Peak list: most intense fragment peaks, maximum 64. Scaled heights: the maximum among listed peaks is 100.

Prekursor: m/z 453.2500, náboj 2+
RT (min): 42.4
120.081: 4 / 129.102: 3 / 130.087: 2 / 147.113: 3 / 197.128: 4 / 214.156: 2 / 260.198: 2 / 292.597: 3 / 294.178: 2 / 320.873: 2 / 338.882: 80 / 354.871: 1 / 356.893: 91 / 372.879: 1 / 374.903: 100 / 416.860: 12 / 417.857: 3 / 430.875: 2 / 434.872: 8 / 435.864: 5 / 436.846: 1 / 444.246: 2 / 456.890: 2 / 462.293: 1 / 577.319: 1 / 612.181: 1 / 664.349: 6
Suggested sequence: QISDTTLK (confidence 90%)
Modified residues: none | Chemical formula: C38H68N10O15 | Bond coverage: 5 of 7 | Protein: Adapter protein MecA (mecA, Q04JY5) | Residues: 5-12 | Order not shown by the fragments: Q1-I2
Fragment assignments: 147.113 = y1, 260.198 = y2, 462.293 = y4, 577.319 = y5, 664.349 = y6, 129.102 = y1-H2O, 130.087 = y1-NH3, 214.156 = a2, 444.246 = prec-H2O^2

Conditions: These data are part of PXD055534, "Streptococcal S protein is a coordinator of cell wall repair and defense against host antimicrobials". Sample: Streptococcus pneumoniae D39. Cells grown in C+Y to OD600 0.2, detergent lysis and sonication, GFP-Trap pull-down; on-bead miST digestion (deoxycholate, chloroacetamide, Trypsin/LysC), SCX desalting; LC-MS/MS on Orbitrap Exploris 480. The sample: strain: D39; material: cell lysate; medium: C+Y medium; time: exponential phase (OD600 0.2); extract: GFP-Trap pull-down. Enzyme: trypsin. For these measurements the instrument was Orbitrap Exploris 480.